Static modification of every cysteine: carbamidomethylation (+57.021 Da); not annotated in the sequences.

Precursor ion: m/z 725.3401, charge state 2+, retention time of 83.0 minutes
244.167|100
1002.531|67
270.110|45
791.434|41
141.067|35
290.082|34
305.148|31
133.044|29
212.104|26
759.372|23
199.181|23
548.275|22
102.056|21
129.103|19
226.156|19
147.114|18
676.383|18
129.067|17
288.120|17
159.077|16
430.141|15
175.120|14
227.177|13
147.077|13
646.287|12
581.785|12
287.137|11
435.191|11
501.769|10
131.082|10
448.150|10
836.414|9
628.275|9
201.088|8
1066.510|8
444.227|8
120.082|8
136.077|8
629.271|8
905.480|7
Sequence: GTQ[+0.9840]CPNPSSYIPK
Certainty: firm
Mods: deamidation on Q3
Calculated mass: 1448.6606 Da
Bonds covered: 7 of 12
Protein match: UDP-glucuronosyltransferase 1A4 (UGT1A4, P22310)
Residues: 184-196
Observed mass: 1448.666 Da
Fragment assignments: 129.103 (y(1)-H2O); 131.082 (a(2)); 133.044 (immonium C(cam)); 136.077 (immonium Y); 141.067 (b(2)-H2O); 147.114 (y(1)); 159.077 (b(2)); 212.104 (PN internal); 226.156 (y(2)-H2O); 244.167 (y(2)); 270.110 (b(3)-H2O); 288.120 (b(3)); 290.082 (Q[+0.9840]C internal); 430.141 (b(4)-H2O); 435.191 (PSSY internal); 448.150 (b(4)); 501.769 (y(9)++); 548.275 (PSSYI internal); 581.785 (y(10)++); 646.287 (PNPSSY internal); 791.434 (y(7)); 905.480 (y(8)); 1002.531 (y(9))

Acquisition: Sample origin: Homo sapiens. Sample conditions: method: Q Exactive, LC-MS/MS. Proteolytic enzyme: trypsin. Precursor fragmentation: HCD.